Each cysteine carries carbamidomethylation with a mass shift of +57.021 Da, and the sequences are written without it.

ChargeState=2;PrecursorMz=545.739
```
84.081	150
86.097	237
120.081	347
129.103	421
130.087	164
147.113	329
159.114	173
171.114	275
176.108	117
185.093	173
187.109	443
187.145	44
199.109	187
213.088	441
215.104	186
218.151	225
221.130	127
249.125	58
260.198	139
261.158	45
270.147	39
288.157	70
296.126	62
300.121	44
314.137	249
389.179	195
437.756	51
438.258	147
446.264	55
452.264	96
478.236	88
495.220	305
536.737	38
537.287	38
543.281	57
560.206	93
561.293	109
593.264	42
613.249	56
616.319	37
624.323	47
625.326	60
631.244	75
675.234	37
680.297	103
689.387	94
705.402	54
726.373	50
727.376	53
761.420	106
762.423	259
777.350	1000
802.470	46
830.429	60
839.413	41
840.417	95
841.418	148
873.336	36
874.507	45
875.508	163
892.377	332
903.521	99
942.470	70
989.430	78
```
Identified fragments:
84.081: imm(K-17)
129.103: y1-18
130.087: y1-17
147.113: y1
171.114: a2
185.093: int. PS
199.109: b2
213.088: int. PD
218.151: y2
296.126: b3-18
300.121: int. DPS
314.137: b3
389.179: y7^2
478.236: y4
495.220: y9^2
536.737: parent-18^2
560.206: int. PSDME
593.264: y5
613.249: b6
631.244: int. PSDMEA
680.297: y6
777.350: y7
873.336: b8
892.377: y8
989.430: y9
Candidate: TPDPSDMEAK (0.99)
Elemental formula: C44H71N11O19S
Share of listed intensity explained: 55%
Cleavages seen: 8 of 9
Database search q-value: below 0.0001
Order not shown by the fragments: M7-E8
Looks chimeric with: SVTLKDGEIK/2 at m/z 545.31, with b2 187.109, y2 260.198, b3 288.157, y4 446.264, y5 561.293, y6 689.387, y7 802.470, b8 830.429, y8 903.521

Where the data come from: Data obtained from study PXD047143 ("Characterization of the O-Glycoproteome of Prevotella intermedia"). The sample was obtained from Prevotella intermedia ATCC 25611 = DSM 20706. Sample conditions: strain: ATCC 25611. Digestion protease: trypsin. Run on Orbitrap Fusion Lumos.